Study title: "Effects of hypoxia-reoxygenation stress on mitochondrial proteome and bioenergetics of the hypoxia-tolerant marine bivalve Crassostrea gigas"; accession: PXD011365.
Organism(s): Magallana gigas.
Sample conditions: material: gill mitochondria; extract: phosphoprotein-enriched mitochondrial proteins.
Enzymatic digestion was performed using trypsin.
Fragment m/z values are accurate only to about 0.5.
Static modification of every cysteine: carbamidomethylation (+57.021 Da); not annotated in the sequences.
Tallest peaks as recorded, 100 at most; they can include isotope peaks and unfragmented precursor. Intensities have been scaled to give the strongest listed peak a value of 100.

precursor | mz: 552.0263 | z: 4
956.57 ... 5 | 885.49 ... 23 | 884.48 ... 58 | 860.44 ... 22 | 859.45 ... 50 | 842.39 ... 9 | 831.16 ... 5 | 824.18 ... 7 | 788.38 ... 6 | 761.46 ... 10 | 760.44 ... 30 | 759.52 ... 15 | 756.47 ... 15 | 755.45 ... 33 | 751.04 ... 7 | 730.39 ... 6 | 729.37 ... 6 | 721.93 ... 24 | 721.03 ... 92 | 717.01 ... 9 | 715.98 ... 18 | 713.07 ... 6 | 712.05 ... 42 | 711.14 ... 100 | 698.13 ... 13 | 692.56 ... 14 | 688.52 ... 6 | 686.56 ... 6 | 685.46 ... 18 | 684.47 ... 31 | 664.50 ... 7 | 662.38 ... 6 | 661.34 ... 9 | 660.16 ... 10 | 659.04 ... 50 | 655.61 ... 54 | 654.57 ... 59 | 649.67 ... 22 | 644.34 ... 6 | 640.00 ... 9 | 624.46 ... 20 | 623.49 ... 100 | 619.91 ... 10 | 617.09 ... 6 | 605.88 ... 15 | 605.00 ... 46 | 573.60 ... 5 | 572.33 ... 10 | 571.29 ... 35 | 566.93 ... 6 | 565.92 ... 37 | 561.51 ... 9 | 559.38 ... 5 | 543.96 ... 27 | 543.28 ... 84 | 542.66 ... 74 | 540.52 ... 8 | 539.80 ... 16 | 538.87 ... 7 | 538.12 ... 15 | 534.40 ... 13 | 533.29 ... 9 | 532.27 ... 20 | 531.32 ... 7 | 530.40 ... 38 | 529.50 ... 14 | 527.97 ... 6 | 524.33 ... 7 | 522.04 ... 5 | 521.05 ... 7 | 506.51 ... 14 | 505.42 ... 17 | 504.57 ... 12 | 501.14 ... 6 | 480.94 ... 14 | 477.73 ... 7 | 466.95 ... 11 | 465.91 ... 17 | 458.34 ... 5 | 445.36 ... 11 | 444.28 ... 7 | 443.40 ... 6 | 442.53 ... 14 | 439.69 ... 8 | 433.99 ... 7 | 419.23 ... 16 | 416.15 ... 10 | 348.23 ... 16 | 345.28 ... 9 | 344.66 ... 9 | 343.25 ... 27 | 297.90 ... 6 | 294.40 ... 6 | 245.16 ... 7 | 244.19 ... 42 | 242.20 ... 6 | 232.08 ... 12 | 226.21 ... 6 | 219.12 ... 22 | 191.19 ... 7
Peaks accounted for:
  242.20 b2
  344.66 b5^2+
  416.15 y11^3+ or y7^2+
  445.36 b7^2+
  465.91 y8^2+
  480.94 b8^2+
  530.40 y9^2+
  538.12 b9^2+
  559.38 b4
  565.92 y10^2+
  623.49 y11^2+
  659.04 y12^2+
  715.98 y13^2+
  759.52 y14^2+
  824.18 y15^2+
Leading candidate: IKWMESNADAEVEDLKAQK
Match probability: 99%
PTMs: none
Molecular formula: C95H153N25O33S
Calculated monoisotopic mass: 2204.0783 Da
Precursor mass error: -1.0 ppm
Explained intensity: 18%
Bond coverage: 9 of 18
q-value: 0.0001
Residues the ladder does not order: I1-K2, W3-M4, V12-K19